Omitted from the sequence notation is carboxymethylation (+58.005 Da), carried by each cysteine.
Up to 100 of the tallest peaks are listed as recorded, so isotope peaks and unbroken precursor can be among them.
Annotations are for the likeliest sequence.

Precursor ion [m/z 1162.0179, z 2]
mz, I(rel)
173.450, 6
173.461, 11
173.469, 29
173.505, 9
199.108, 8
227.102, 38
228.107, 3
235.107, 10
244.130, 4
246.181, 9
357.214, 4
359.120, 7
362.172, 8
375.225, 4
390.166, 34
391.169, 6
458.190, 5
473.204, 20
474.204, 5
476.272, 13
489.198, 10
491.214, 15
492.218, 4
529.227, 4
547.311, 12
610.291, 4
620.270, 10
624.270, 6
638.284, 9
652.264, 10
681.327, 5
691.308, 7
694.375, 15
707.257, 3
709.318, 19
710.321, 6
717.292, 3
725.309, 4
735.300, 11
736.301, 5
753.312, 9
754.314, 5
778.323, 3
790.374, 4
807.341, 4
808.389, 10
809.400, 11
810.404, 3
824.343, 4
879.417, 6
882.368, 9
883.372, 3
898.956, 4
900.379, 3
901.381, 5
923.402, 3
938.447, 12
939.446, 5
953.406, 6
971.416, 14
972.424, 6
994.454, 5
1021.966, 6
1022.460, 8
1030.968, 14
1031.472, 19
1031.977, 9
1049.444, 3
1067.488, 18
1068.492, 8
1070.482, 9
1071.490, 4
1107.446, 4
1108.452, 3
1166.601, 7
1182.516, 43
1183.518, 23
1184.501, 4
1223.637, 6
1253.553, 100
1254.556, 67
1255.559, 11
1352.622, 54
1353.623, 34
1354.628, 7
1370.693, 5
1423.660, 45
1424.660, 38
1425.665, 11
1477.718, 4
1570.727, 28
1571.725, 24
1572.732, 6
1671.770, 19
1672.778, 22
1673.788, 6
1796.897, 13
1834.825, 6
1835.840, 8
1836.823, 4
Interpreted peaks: {"246.181": "y2", "375.225": "y3", "476.272": "y4", "547.311": "y5", "694.375": "y6", "809.400": "y7", "938.447": "y8", "1067.488": "y9", "1182.516": "y10", "1253.553": "y11", "1352.622": "y12", "1423.660": "y13", "1570.727": "y14", "1671.770": "y15", "1834.825": "y16", "1030.968": "y18++", "489.198": "b4", "652.264": "b5", "753.312": "b6", "900.379": "b7", "971.416": "b8", "1070.482": "b9", "357.214": "y3-H2O", "1021.966": "y18-H2O++", "735.300": "b6-H2O", "882.368": "b7-H2O", "953.406": "b8-H2O", "235.107": "a2", "624.270": "a5", "725.309": "a6", "199.108": "internal PE-CO", "227.102": "internal PE", "390.166": "internal PEY", "491.214": "internal PEYT", "638.284": "internal PEYTF", "709.318": "internal PEYTFA", "228.107": "internal PE iso1", "391.169": "internal PEY iso1", "492.218": "internal PEYT iso1", "710.321": "internal PEYTFA iso1", "736.301": "b6-H2O iso1", "754.314": "b6 iso1", "810.404": "y7 iso1", "883.372": "b7-H2O iso1", "939.446": "y8 iso1", "972.424": "b8 iso1", "1022.460": "y18-H2O++ iso1", "1031.472": "y18++ iso1", "1031.977": "y18++ iso2", "1068.492": "y9 iso1", "1071.490": "b9 iso1", "1183.518": "y10 iso1", "1254.556": "y11 iso1", "1255.559": "y11 iso2", "1353.623": "y12 iso1", "1354.628": "y12 iso2", "1424.660": "y13 iso1", "1425.665": "y13 iso2", "1571.725": "y14 iso1", "1572.732": "y14 iso2", "1672.778": "y15 iso1", "1673.788": "y15 iso2", "1835.840": "y16 iso1"}
Hits:
1. DFPEYTFAVADEEDFATEVK [0.99]
Elemental formula: C106H147N21O38; Matched intensity: 80%; Backbone bonds with an ion: 16 of 19; Order taken from the database: D1-F2, P3-E4, V19-K20

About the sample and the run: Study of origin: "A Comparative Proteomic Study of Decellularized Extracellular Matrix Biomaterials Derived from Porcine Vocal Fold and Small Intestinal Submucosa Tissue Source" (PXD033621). The sample comes from Sus scrofa. Proteolysis was carried out with trypsin. What were the spectra measured on? Orbitrap Fusion.